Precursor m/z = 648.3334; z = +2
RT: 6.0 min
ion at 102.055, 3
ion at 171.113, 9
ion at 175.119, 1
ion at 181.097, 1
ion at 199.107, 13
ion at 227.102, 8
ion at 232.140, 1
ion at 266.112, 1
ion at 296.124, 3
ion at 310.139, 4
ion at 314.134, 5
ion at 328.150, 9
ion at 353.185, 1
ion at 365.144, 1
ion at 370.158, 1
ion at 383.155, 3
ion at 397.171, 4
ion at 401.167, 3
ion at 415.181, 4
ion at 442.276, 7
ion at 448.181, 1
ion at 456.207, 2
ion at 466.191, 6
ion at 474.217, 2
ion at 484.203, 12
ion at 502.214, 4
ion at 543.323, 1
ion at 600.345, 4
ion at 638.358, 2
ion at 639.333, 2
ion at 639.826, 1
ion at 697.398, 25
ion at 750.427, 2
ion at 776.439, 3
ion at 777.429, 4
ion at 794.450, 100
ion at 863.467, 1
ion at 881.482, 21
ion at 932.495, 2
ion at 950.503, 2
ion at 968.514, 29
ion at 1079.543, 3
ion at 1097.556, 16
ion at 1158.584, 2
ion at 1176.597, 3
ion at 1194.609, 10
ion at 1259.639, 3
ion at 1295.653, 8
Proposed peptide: TPESSPPGTPIGR, probability 0.99
Calculated monoisotopic mass: 1294.6517 Da | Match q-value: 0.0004 | Observed mass: 1294.652 Da | Order not shown by the fragments: P10-I11
Interpreted peaks:
immonium E: 102.055
a2: 171.113
y1: 175.119
b2-H2O: 181.097
b2: 199.107
int(PE): 227.102
y2: 232.140
int(PES-H2O): 296.124
b3-H2O: 310.139
int(PES): 314.134
b3: 328.150
b4-H2O: 397.171
int(PESS): 401.167
b4: 415.181
y4: 442.276
a5: 474.217
b5-H2O: 484.203
b5: 502.214
y5: 543.323
y6: 600.345
y7: 697.398
y8-H2O: 776.439
y8-NH3: 777.429
y8: 794.450
y9-H2O: 863.467
y9: 881.482
y10-H2O: 950.503
y10: 968.514
y11-H2O: 1079.543
y11: 1097.556
y12-H2O: 1176.597
y12: 1194.609
precursor: 1295.653

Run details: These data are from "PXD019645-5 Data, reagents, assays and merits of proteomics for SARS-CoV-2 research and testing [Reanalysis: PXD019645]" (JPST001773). Proteolysis: trypsin. The experiment used Orbitrap Fusion Lumos as its mass spectrometer.